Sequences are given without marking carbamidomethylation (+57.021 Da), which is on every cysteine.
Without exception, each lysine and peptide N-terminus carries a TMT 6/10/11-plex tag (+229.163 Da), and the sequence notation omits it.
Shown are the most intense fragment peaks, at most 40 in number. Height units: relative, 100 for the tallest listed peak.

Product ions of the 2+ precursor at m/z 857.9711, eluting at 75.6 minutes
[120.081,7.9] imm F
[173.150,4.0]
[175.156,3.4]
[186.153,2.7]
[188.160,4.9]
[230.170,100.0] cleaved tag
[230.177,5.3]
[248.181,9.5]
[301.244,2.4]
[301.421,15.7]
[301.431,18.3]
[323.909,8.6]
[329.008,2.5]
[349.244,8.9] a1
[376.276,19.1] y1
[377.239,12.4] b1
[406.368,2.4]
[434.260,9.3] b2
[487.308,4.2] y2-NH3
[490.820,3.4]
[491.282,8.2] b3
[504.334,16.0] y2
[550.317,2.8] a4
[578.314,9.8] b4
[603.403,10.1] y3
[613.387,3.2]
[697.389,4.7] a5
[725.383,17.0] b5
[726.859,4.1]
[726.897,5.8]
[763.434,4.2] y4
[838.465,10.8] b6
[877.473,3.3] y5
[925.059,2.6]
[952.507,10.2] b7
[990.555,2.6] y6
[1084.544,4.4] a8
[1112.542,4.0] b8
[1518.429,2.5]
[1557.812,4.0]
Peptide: FGGSFLNCVQK [99%]
Mods: only the fixed ones
Elemental formula: C72[13C]8H125N17[15N]2O20S
Matched intensity: 72%
Cleavages seen: 10 of 10
Measured neutral mass: 1713.928 Da

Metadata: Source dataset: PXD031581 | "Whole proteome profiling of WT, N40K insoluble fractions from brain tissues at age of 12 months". The sample was sourced from Mus musculus. Sample conditions: run type: fraction series; material: hippocampus; time: 12 months of age; extract: RIPA-insoluble fraction (8 M urea, 2% SDS); tmt mix: wild type and N40K transgenic; fraction: 35. Proteins were cut into peptides with trypsin. The fragmentation method was HCD, and the measurements were made on Q Exactive HF.